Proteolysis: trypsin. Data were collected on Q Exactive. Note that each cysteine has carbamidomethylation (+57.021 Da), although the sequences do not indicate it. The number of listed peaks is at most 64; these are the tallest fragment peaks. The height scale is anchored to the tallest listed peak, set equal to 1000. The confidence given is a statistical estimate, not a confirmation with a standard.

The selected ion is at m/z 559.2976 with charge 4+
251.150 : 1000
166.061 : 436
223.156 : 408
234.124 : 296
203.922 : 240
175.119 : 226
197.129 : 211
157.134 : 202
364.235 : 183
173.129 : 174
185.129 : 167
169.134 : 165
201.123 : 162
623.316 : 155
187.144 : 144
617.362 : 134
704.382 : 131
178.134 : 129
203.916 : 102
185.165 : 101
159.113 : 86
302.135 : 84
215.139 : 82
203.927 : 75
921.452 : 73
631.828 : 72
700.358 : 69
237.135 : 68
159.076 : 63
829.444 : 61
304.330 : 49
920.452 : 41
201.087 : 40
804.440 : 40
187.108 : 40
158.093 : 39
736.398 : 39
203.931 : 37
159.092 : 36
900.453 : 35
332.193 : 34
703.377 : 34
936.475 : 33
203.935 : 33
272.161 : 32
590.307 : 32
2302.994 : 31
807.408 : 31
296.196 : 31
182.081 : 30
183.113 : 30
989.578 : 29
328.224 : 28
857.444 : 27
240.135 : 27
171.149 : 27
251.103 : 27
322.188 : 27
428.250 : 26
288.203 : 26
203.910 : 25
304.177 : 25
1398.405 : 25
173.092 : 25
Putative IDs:
#1 IHIASVDVHNYRPDEVTLR [secure, 99%]
Calculated monoisotopic mass: 2233.1604 Da
Precursor error: +0.4 ppm
Cleavages seen: 11 of 18
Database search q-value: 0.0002
Residues the ladder does not order: I1-H2, S5-V6, N10-R12, P13-D14, E15-T17
Interpreted peaks: {"158.093": "y1-NH3", "175.119": "y1", "223.156": "a2", "251.150": "b2", "272.161": "int IAS", "288.203": "y2", "302.135": "int SVD", "322.188": "int HIA", "364.235": "b3", "617.362": "y5", "623.316": "y10-NH3++", "631.828": "y10++", "700.358": "y11++", "703.377": "b12++", "736.398": "b7", "807.408": "y13++", "829.444": "y7", "900.453": "y15++"}